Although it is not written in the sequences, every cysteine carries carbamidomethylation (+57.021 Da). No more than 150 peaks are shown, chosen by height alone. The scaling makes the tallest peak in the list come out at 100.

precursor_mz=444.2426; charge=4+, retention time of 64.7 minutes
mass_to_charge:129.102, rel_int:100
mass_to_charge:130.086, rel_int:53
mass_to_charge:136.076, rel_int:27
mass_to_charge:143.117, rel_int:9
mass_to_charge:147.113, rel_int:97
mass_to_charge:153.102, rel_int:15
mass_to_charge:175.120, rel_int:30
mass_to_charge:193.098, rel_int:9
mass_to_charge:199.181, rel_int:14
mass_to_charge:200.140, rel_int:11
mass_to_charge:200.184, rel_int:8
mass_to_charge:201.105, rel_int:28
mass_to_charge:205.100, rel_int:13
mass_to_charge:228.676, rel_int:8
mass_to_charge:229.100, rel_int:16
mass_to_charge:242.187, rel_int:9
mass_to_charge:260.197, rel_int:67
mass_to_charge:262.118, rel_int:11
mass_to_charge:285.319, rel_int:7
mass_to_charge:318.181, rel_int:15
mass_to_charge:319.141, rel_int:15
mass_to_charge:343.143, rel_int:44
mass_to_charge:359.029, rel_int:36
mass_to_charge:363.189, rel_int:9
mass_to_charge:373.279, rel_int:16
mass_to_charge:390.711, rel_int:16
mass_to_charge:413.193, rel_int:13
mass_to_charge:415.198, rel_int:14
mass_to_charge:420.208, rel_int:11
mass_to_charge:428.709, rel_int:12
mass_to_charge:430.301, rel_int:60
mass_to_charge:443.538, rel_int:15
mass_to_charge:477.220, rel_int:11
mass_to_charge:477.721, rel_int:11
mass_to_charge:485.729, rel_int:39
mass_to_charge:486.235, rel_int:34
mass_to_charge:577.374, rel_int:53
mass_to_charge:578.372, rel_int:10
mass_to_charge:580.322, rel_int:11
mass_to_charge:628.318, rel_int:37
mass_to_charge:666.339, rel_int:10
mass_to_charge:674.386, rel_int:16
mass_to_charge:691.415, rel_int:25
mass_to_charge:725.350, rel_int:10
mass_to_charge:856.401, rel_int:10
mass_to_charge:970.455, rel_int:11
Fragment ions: 129.102: y1-H2O+, 147.113: y1+, 260.197: y2+, 430.301: y4+, 577.374: y5+, 130.086: y1-NH3+, 343.143: internal PMN, 485.729: b8++, 628.318: b5+, 486.235: b8++ M+1, 201.105: internal PM-CO, 691.415: y6+, 373.279: y3+, 229.100: internal PM, 674.386: y6-NH3+, 319.141: internal NFG, 318.181: internal FGI, 413.193: internal HFQ, 428.709: b7++, 970.455: b8+, 477.220: b8-NH3++, 477.721: b8-NH3++ M+1, 262.118: internal NF, 856.401: b7+, 242.187: y2-H2O+, 363.189: b6++
Top candidate: SKHFQPMNINFGIIK
Assignment confidence: very high
PTMs: none
Chemical formula: C82H128N22O20S
Precursor mass error: +1.0 ppm
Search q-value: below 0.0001
Taxon: Streptococcus mutans
Observed mass: 1772.941 Da
Order taken from the database: S1-Q5

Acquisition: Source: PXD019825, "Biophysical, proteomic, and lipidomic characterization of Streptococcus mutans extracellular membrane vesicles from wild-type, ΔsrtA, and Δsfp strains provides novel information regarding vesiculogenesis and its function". The sample was obtained from Streptococcus mutans serotype C. The digest was prepared with trypsin. Note that the instrument was Q Exactive HF.